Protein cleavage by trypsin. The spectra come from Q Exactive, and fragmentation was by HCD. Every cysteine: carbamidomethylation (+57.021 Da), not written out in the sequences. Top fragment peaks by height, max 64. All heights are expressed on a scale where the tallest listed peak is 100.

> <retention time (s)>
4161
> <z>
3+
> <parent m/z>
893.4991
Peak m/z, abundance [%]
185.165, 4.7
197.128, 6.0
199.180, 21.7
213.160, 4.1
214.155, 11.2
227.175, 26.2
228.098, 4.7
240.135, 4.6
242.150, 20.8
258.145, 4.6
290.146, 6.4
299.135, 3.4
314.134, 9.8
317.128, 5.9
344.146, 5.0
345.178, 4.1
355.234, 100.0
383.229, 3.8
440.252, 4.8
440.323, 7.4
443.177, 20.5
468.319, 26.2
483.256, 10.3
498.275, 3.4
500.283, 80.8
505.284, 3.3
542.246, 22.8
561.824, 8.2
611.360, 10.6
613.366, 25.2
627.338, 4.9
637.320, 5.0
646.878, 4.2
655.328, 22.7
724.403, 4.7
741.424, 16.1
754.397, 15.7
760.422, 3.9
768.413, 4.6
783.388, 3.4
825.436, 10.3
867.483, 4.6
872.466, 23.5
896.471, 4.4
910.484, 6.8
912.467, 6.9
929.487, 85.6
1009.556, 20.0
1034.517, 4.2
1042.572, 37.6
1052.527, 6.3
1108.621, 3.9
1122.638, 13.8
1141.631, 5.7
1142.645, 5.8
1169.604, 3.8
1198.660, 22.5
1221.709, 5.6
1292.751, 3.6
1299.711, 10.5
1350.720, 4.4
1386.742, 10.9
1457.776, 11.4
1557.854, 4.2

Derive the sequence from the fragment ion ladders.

Taking the precursor at m/z 893.4991 with its charge of 3+, we get a neutral mass of 2677.475 Da.

The y series goes from the C-terminus, and its starting value is water plus a proton (19.018):
y2 290.146: +271.128 = a gap, perhaps D + R
y4 500.283: +210.137 = a gap, perhaps L/I + P
y5 613.366: +113.083 = L/I
y6 741.424: +128.058 = Q
y7 872.466: +131.042 = M
y8 929.487: +57.021 = G
y9 1042.572: +113.085 = L/I
y10 1141.631: +99.059 = V
y11 1198.660: +57.029 = G
y12 1299.711: +101.051 = T
y13 1386.742: +87.031 = S
y14 1457.776: +71.034 = A
Intact peptide (MH+) less the final y ion: 1220.71 = an unread stretch

b series, read from the N-terminus, beginning at a proton (1.007):
b2 227.175: +226.168 = possibly L/I + L/I
b3 355.234: +128.059 = Q
b4 468.319: +113.085 = L/I
b 910.484: +442.165 = an unread stretch
b 1009.556: +99.072 = V
b 1122.638: +113.082 = L/I
b 1221.709: +99.071 = V
b 1292.751: +71.042 = A

These singly charged ions give only part of the sequence: (226.168 Da)QL(442.165 Da)VLVASTGVLGMQL(210.137 Da)(271.128 Da). L is written for L/I.

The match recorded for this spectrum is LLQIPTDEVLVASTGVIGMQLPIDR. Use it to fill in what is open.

The gap of 226.168 is LL, calculated 226.168.
The gap of 442.165 is PTDE, calculated 442.170.
The gap of 210.137 is PI, calculated 210.137.
The gap of 271.128 is DR, calculated 271.128.
Its calculated mass is 2677.472 Da, and the precursor gives 2677.475.

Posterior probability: 99%
Matched peaks:
290.146 y2 +DR
500.283 y4 +PI
613.366 y5 +L
741.424 y6 +Q
872.466 y7 +M
929.487 y8 +G
1042.572 y9 +I
1141.631 y10 +V
1198.660 y11 +G
1299.711 y12 +T
1386.742 y13 +S
1457.776 y14 +A
227.175 b2 +LL
355.234 b3 +Q
468.319 b4 +I
910.484 b8
1009.556 b9 +V
1122.638 b10 +L
1221.709 b11 +V
1292.751 b12 +A
483.256 y4-17
724.403 y6-17
912.467 y8-17
199.180 a2
440.323 a4
185.165 internal VL-28
213.160 internal VL
214.155 internal LQ-28
240.135 internal VAS-18
242.150 internal LQ
258.145 internal VAS
314.134 internal PTD
317.128 internal GMQ
344.146 internal DEV
345.178 internal STGV
440.252 internal QIPT
443.177 internal PTDE
542.246 internal PTDEV
655.328 internal PTDEVL